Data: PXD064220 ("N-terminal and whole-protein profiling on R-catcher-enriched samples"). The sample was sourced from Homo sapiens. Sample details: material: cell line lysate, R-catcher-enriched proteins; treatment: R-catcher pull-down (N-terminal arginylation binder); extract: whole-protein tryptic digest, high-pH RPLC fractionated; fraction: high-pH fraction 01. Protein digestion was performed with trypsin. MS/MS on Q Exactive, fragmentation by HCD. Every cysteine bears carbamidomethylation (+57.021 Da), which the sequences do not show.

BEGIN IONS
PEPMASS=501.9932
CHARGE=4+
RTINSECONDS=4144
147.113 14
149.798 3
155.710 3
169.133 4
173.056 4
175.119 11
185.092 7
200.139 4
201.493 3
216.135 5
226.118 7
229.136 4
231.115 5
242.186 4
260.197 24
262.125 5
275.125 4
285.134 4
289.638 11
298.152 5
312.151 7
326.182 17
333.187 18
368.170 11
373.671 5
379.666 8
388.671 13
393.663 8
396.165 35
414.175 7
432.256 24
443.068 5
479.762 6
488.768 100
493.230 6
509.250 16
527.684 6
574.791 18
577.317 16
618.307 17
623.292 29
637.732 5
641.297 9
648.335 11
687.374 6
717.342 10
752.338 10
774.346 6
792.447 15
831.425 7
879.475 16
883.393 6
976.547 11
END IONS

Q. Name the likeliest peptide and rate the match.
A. EFHLNESGDPSSKSTEIK [near certain]

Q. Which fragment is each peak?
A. 488.768: y9++; 396.165: b3-H2O+; 623.292: b5-H2O+; 260.197: y2+; 574.791: y11++; 618.307: y12++; 326.182: y9+++; 577.317: y5+; 879.475: y8+; 509.250: b4-H2O+; 792.447: y7+; 147.113: y1+; 752.338: b6-H2O+; 641.297: b5+; 185.092: internal PS; 414.175: b3+; 312.151: b5-H2O++; 479.762: y9-H2O++; 216.135: internal SK; 285.134: internal FH; 173.056: internal GD; 242.186: y2-H2O+

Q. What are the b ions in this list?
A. b3 and b5.

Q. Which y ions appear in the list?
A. y1, y2, y5, y7, y8, y9, y11 and y12.